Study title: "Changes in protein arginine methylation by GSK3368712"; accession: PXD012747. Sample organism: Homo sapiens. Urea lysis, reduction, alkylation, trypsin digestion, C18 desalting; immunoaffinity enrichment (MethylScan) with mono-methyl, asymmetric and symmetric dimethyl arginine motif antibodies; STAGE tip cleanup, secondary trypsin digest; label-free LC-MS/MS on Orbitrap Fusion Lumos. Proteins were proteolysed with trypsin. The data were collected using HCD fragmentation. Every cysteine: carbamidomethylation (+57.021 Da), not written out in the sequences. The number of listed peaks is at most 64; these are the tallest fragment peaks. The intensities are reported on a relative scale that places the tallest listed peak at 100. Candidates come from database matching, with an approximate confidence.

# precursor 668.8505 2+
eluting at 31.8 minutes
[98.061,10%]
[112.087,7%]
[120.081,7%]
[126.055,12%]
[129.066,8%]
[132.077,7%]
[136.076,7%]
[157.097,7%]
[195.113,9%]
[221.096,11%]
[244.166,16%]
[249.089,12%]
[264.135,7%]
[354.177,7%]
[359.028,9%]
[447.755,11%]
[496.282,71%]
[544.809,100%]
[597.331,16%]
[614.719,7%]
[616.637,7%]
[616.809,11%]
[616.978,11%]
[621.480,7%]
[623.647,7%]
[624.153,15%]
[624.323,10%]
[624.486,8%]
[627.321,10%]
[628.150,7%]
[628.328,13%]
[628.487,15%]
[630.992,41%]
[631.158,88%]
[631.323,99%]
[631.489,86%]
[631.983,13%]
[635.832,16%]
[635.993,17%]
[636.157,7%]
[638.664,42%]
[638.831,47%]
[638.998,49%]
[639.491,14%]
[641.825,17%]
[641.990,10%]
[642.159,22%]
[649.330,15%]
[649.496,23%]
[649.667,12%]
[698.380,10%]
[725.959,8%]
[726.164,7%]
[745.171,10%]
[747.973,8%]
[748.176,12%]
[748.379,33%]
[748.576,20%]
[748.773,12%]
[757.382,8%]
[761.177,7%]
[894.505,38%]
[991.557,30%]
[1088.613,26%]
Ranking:
1) M(+15.99)TPPPVTPQQPK: 99%
Precursor error: +0.6 ppm
Explained intensity: 27%
Backbone bonds with an ion: 6 of 11
Source protein: RNA-binding protein 33 (RBM33, Q96EV2)
Position in protein: 372-383
Protein's organism: Homo sapiens
Annotation:
244.166 y2 +PK
597.331 y5 +PQQ
698.380 y6 +T
894.505 y8 +PV
447.755 y8 2+
991.557 y9 +P
496.282 y9 2+
1088.613 y10 +P
544.809 y10 2+
249.089 b2 +M(+15.99)T
221.096 a2
354.177 int. PQQ